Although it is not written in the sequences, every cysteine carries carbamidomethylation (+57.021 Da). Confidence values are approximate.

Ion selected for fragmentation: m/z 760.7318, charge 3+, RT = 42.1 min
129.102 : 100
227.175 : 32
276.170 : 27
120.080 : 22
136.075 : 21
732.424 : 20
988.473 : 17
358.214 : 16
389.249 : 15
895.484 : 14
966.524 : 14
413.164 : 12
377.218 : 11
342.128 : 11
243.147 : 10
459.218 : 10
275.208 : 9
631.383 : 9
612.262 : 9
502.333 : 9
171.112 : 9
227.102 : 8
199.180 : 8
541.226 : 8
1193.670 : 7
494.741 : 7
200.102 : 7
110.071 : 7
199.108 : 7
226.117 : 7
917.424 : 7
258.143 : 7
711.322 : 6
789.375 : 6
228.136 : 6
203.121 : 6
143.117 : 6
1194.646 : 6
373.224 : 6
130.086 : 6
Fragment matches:
imm(F)	120.08
y1-H2O	129.10
y1-NH3	130.09
imm(Y)	136.08
int AV-CO	143.12
int AV	171.11
int TP	199.11
int AQ	200.10
int PE	227.10
int IN	228.14
int NK	243.15
y2	275.21
b2	276.17
int PED	342.13
b3	377.22
y3	389.25
int PEDA	413.16
b8²⁺	459.22
b9²⁺	494.74
y4	502.33
int PEDAQ	541.23
int PEDAQA	612.26
y5	631.38
y6	732.42
b7	789.38
y7	895.48
b8	917.42
y8	966.52
b9	988.47
What it could be:
1) FKTPEDAQAVINAYTEINKK (0.99)
Modifications: none
Elemental formula: C102H162N26O33
Monoisotopic mass: 2279.1798 Da
Bonds covered: 12 of 19
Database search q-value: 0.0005
Protein match: La-related protein 7 (LARP7, Q4G0J3)
Position in protein: 497-516
Precursor neutral mass: 2279.174 Da
Stretches of unproven order: F1-K2, P4-A7, V10-N12

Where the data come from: Source species: Homo sapiens. Digestion of the proteins employed trypsin. The peptide ions were fragmented by HCD; the mass spectrometer was LTQ Orbitrap Velos.